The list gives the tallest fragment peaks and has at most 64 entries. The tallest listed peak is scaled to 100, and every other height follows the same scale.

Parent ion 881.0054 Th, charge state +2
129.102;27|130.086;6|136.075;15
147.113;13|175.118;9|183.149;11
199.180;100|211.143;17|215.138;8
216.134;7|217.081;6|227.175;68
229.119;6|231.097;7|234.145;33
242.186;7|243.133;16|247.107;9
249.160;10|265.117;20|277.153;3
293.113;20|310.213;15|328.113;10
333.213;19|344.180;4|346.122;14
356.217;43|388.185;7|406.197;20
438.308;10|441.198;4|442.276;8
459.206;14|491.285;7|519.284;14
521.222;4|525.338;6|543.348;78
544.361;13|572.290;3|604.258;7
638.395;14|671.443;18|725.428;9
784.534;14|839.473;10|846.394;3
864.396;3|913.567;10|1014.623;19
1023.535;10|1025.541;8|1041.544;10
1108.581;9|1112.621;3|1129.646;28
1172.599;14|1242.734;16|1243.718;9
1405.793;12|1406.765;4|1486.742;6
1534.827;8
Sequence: LIEYLDTELKPIVSK
Chance of being right: 99%
Not ruled out: -
Molecular formula: C82H137N17O25
Calculated monoisotopic mass: 1759.9972 Da
Cleavages seen: 12 of 14
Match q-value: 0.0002
Stretches of unproven order: P11-I12
Matched peaks:
m/z 147.113: y1 +K
m/z 234.145: y2 +S
m/z 333.213: y3 +V
m/z 543.348: y5 +PI
m/z 671.443: y6 +K
m/z 784.534: y7 +L
m/z 913.567: y8 +E
m/z 1014.623: y9 +T
m/z 1129.646: y10 +D
m/z 1242.734: y11 +L
m/z 1405.793: y12 +Y
m/z 1534.827: y13 +E
m/z 227.175: b2 +LI
m/z 356.217: b3 +E
m/z 519.284: b4 +Y
m/z 129.102: y1-H2O
m/z 130.086: y1-NH3
m/z 216.134: y2-H2O
m/z 525.338: y5-H2O
m/z 1112.621: y10-NH3
m/z 199.180: a2
m/z 491.285: a4
m/z 183.149: PI-CO internal
m/z 211.143: PI internal
m/z 215.138: IE-CO internal
m/z 217.081: DT internal
m/z 229.119: LD internal
m/z 231.097: TE internal
m/z 242.186: LK internal
m/z 243.133: IE internal
m/z 249.160: YL-CO internal
m/z 265.117: EY-CO internal
m/z 277.153: YL internal
m/z 293.113: EY internal
m/z 310.213: PIV internal
m/z 328.113: DTE-H2O internal
m/z 344.180: TEL internal
m/z 346.122: DTE internal
m/z 388.185: IEY-H2O internal
m/z 406.197: IEY internal
m/z 438.308: KPIV internal
m/z 459.206: LDTE internal
m/z 521.222: EYLD internal
m/z 136.075: Y immonium

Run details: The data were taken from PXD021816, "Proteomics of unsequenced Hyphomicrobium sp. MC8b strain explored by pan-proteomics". The sample material stems from Hyphomicrobium sp. MC8b. Proteins were cut into peptides with trypsin. What were the spectra measured on? Q Exactive HF.